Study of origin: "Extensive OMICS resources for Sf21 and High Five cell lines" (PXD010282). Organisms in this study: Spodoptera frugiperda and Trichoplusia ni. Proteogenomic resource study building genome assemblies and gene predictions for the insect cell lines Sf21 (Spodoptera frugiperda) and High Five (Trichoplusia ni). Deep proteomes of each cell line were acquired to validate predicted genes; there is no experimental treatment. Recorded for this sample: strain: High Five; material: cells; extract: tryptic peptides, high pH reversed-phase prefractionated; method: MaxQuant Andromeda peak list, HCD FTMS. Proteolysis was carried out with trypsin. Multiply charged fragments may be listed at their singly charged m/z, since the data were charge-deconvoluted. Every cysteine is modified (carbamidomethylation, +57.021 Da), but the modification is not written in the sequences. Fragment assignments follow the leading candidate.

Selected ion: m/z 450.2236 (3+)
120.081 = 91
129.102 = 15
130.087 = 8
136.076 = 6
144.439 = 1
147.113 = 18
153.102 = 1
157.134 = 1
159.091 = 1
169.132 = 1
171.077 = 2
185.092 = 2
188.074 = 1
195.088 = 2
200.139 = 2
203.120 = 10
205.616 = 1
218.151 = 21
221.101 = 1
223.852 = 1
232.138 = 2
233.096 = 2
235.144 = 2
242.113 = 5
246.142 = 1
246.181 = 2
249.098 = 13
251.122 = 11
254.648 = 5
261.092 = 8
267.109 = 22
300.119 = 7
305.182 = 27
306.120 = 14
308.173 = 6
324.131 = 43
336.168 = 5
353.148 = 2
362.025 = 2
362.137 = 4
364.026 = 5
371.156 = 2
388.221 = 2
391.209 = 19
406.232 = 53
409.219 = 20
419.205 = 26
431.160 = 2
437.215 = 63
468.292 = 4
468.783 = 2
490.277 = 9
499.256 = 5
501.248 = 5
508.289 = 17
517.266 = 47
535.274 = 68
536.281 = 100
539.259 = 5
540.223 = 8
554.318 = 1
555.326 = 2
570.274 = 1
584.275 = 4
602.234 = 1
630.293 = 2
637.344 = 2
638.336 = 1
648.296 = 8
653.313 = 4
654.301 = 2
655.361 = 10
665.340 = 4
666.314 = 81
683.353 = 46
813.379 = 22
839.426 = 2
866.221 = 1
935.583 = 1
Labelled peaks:
imm F 120.081
y1-H2O 129.102
y1-NH3 130.087
y1 147.113
HG internal 195.088
y2-H2O 200.139
y2 218.151
ME-CO internal 233.096
b2-H2O 249.098
ME internal 261.092
b2 267.109
y3 305.182
b3-H2O 306.120
HGL internal 308.173
b3 324.131
MET internal 362.137
y4-H2O 388.221
y4 406.232
a4 409.219
b4-H2O 419.205
b4 437.215
a5 508.289
y5-H2O 517.266
y5 535.274
b5 536.281
a6 655.361
b6-H2O 665.340
y6 666.314
b6 683.353
y7 813.379
Assignment: EHGLVFMETSAK
Assignment confidence: very strong, 99%
PTMs: none
Mass error: -0.2 ppm
Matched intensity: 83%
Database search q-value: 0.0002
Measured neutral mass: 1347.649 Da
Order not fixed by the main ion series: E1-H2